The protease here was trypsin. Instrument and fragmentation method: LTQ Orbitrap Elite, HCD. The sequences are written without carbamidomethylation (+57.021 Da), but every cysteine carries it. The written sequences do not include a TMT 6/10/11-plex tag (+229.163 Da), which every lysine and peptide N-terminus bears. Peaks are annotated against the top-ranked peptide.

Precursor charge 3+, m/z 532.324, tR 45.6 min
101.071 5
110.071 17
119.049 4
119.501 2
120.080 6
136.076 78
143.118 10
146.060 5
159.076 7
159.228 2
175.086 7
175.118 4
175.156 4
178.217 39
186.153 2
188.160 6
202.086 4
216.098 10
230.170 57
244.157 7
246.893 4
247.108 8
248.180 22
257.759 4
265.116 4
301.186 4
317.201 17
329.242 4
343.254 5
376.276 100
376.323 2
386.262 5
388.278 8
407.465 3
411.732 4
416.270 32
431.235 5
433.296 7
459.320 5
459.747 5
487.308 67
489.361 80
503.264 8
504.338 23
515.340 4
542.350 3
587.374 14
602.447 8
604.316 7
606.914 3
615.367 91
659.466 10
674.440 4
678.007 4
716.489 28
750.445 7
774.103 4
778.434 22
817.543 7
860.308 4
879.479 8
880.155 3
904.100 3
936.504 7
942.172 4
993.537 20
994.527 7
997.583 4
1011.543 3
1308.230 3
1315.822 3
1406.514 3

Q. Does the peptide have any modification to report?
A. The answer is no.

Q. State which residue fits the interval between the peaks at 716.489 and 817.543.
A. A difference of 101.054 is observed; it matches threonine (T), residue mass 101.048.

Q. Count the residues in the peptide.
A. The peptide has 11 residues.

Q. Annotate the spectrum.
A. {"Q immonium": 101.071, "Y immonium": 136.076, "int(TG)": 159.076, "int(TGG)": 216.098, "intact tag": 230.170, "b1": 317.201, "y1": 376.276, "a2": 388.278, "b2": 416.270, "a3": 459.320, "b3": 487.308, "y2": 489.361, "a4": 587.374, "y3": 602.447, "b4": 615.367, "y4": 659.466, "y5": 716.489, "b5": 778.434, "y6": 817.543, "b6": 879.479, "b7": 936.504, "b8": 993.537}

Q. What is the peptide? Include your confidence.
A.
#1 SVAQYTGGIIK	99%